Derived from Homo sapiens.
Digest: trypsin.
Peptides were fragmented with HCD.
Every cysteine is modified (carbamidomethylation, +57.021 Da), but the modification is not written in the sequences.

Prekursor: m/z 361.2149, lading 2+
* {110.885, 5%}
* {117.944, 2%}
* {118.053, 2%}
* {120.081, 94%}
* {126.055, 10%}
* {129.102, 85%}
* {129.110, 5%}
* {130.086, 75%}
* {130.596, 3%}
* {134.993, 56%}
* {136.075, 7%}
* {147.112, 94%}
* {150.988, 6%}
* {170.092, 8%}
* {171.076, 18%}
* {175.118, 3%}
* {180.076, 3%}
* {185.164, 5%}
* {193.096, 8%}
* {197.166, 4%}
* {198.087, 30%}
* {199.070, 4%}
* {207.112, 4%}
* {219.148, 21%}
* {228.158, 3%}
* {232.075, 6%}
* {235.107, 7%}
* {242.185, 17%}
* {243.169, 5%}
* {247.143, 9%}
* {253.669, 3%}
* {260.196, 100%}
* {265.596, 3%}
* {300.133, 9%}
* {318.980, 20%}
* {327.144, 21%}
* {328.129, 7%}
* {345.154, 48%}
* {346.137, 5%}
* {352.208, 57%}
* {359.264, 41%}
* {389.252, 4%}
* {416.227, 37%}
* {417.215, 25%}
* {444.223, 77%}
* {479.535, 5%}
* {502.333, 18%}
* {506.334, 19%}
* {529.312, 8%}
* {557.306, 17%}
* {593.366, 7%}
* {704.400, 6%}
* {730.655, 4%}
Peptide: QSFVLK (99%)
Elemental formula: C34H56N8O9
Precursor error: -2.5 ppm
Source protein: Rho GDP-dissociation inhibitor 1 (ARHGDIA, P52565)
Location: 100-105
Organism: Homo sapiens
Precursor neutral mass: 720.415 Da
Peak annotations:
y2 260.196
immonium F 120.081
y1 147.112
y1-H2O 129.102
b4-H2O 444.223
y1-NH3 130.086
prec-H2O^2+ 352.208
b3-H2O 345.154
y3 359.264
b2-H2O 198.087
int FV-CO 219.148
y4 506.334
b5-H2O 557.306
y2-H2O 242.185
int FV 247.143
y5 593.366
int SF 235.107
b3-NH3 346.137
y2-NH3 243.169
int SF-CO 207.112
b2-NH3 199.070
y4^2+ 253.669